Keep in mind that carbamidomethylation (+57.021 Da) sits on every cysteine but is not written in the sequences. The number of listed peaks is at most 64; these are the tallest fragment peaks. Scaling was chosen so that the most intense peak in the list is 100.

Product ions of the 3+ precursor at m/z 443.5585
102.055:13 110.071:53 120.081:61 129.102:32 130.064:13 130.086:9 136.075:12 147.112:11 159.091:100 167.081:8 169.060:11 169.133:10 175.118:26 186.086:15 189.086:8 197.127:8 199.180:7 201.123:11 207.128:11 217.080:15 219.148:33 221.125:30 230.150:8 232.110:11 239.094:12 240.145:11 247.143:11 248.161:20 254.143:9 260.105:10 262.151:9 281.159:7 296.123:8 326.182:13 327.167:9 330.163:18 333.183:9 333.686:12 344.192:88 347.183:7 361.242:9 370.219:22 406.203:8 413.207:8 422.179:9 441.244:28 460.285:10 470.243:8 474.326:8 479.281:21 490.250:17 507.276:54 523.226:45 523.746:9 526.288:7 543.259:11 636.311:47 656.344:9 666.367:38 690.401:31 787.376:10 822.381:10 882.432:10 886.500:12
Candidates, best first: {"RVNHWLTCSR": "99%"}
Mods: only the fixed ones
Taxon: Homo sapiens
Measured neutral mass: 1327.654 Da
Residues whose order the peaks leave open: R1-N3
Assignments: imm. W = 159.09 | b2-NH3++ = 120.08 | b4 = 507.28 | imm. H = 110.07 | y5 = 636.31 | y4 = 523.23 | y1 = 175.12 | b3 = 370.22 | a4 = 479.28 | b4-NH3 = 490.25 | y6 = 822.38 | y3 = 422.18 | b4++ = 254.14 | y2 = 262.15 | b5++ = 347.18

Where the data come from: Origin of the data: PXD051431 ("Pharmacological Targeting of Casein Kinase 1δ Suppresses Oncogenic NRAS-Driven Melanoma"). Source species: Homo sapiens. Protease: trypsin. The peptide ions were fragmented by HCD; the mass spectrometer was Q Exactive.